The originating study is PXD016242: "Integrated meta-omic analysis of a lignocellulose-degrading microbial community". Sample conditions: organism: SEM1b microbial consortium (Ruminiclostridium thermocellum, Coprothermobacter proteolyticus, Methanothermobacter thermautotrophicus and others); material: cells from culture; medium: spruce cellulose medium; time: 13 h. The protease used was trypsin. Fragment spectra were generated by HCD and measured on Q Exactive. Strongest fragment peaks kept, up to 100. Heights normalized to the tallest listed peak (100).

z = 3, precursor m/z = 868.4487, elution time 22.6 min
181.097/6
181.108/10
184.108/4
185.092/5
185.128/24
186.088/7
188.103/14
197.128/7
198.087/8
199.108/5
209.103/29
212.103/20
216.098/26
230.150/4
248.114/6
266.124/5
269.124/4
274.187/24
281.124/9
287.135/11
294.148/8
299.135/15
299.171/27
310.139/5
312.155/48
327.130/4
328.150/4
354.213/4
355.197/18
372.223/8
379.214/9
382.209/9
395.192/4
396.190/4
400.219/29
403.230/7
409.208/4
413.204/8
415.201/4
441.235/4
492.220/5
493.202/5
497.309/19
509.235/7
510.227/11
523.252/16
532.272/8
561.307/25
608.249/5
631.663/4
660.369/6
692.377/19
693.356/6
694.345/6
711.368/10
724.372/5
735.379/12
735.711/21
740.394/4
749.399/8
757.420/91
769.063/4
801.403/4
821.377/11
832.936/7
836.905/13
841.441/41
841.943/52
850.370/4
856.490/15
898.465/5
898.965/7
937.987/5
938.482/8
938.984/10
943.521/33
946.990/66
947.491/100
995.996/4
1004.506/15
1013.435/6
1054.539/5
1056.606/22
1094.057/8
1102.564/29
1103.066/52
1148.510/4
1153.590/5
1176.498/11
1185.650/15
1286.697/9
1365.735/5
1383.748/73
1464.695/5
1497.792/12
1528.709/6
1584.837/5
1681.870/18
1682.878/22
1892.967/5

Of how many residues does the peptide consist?
Number of residues: 24.

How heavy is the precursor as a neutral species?
2602.324 Da, obtained as 3 × (m/z − 1.00728).

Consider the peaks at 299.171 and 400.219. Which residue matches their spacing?
The separation is 101.048, consistent with threonine (T) at residue mass 101.048.

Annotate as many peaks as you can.
- y2, 274.187
- y3, 403.230
- y4, 532.272
- y5, 660.369
- y6, 757.420
- y6 2+, 379.214
- y7, 856.490
- y8, 943.521
- y9, 1056.606
- y10, 1185.650
- y11, 1286.697
- y12, 1383.748
- y12 2+, 692.377
- y13, 1497.792
- y13 2+, 749.399
- y14, 1584.837
- y15, 1681.870
- y15 2+, 841.441
- y16 2+, 898.465
- y17, 1892.967
- y17 2+, 946.990
- y18 2+, 1004.506
- y20 2+, 1102.564
- y21 3+, 769.063
- b2, 185.128
- b3, 299.171
- b4, 400.219
- b7, 711.368
- y6-NH3, 740.394
- y12-H2O, 1365.735
- y15-NH3 2+, 832.936
- y17-H2O 2+, 937.987
- y17-NH3 2+, 938.482
- y18-NH3 2+, 995.996
- y20-NH3 2+, 1094.057
- b4-H2O, 382.209
- b7-H2O, 693.356
- b7-NH3, 694.345
- a4, 372.223
- internal TP-H2O, 181.097
- internal PN-CO, 184.108
- internal PS, 185.092
- internal AN, 186.088
- internal NT-CO, 188.103
- internal PV, 197.128
- internal NT-H2O, 198.087
- internal TP, 199.108
- internal PN, 212.103
- internal NT, 216.098
- internal ANT-H2O, 269.124
- internal NPS-H2O, 281.124
- internal ANT, 287.135
- internal NPS, 299.135
- internal PTE-H2O, 310.139
- internal PVD, 312.155
- internal DPN, 327.130
- internal PTE, 328.150
- internal PKE, 355.197
- internal PNPS, 396.190
- internal PVDP, 409.208
- internal TPVD, 413.204
- internal PTEL, 441.235
- internal PNPSN, 510.227
- internal PVDPN, 523.252
- y15 2+ isotope, 841.943
- y16 2+ isotope, 898.965
- y17-NH3 2+ isotope, 938.984
- y17 2+ isotope, 947.491
- y20 2+ isotope, 1103.066
- y15 isotope, 1682.878

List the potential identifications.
{"IANTPVDPNPSNPTELSVPKEEVR": "near certain"}